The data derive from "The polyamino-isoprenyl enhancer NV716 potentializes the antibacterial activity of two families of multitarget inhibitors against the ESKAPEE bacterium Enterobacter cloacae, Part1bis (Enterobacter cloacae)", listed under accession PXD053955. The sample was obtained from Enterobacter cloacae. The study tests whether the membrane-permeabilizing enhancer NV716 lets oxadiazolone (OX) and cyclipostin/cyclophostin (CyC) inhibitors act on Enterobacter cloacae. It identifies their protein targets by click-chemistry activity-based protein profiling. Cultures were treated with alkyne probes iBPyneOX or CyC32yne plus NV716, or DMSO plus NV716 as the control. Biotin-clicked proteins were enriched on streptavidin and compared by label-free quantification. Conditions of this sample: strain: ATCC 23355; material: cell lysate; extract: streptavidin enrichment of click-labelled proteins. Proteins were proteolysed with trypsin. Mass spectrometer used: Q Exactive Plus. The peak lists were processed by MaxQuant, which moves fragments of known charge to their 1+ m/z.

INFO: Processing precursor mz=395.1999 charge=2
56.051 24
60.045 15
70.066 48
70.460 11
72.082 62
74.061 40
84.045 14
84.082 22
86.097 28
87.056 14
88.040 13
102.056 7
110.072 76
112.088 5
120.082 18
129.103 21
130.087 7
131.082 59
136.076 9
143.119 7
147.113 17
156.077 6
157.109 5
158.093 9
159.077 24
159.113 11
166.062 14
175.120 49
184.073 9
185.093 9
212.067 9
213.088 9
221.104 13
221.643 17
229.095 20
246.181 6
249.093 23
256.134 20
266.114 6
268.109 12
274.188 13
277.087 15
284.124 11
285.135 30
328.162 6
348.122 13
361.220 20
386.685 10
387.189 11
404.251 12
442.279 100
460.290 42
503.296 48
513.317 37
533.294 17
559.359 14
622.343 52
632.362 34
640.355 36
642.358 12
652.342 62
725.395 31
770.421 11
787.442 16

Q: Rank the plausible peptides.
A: M[Oxidation]EAPAVR, probability 0.99

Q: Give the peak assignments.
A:
ion	m/z
P immonium	70.07
V immonium	72.08
E-H2O immonium	84.05
E immonium	102.06
R-NH3 immonium	112.09
y1-H2O	157.11
y1-NH3	158.09
y1	175.12
b2-CH4SO	213.09
y4++	221.64
a2	249.09
y2	274.19
b2	277.09
b3-CH4SO	284.12
b3	348.12
prec-NH3++	386.69
y4	442.28
y5	513.32
y6	642.36